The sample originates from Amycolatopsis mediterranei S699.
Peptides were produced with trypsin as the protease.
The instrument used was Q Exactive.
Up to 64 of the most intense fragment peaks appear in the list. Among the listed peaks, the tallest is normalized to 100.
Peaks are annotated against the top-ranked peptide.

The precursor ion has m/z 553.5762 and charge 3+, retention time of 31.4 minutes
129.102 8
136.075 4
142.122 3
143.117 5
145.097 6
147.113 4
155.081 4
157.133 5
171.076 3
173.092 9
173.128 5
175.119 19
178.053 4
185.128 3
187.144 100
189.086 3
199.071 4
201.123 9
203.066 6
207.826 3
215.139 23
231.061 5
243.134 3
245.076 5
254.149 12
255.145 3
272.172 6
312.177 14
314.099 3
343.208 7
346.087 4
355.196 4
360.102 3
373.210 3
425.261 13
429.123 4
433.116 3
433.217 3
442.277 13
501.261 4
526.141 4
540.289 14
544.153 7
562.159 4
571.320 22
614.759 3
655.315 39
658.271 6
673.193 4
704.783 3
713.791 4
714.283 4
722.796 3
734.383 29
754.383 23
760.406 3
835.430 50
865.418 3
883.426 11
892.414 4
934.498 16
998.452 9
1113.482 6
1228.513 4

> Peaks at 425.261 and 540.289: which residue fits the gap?
The gap is 115.028, which matches aspartate (D), residue mass 115.027.

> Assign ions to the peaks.
175.119 -> y1+, 312.177 -> y2+, 425.261 -> y3+, 540.289 -> y4+, 655.315 -> y5+, 754.383 -> y6+, 883.426 -> y7+, 998.452 -> y8+, 1113.482 -> y9+, 1228.513 -> y10+, 614.759 -> y10++, 658.271 -> y11++, 722.796 -> y12++, 215.139 -> b2+, 865.418 -> y7-H2O+, 713.791 -> y12-H2O++, 714.283 -> y12-NH3++, 187.144 -> a2+, 203.066 -> internal-SD, 231.061 -> internal-DD, 243.134 -> internal-LE, 245.076 -> internal-DE, 346.087 -> internal-DDD, 360.102 -> internal-DDE, 433.116 -> internal-SDDD

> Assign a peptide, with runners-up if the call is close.
TLESDDDEVDDIHR 99%
Probable second peptide in the scan: ATVTYEVAPR, charge 2, m/z 553.80; its peaks: 173.092 -> b2+, 272.172 -> y2+, 343.208 -> y3+, 373.210 -> b4+, 442.277 -> y4+, 571.320 -> y5+, 734.383 -> y6+, 835.430 -> y7+, 934.498 -> y8+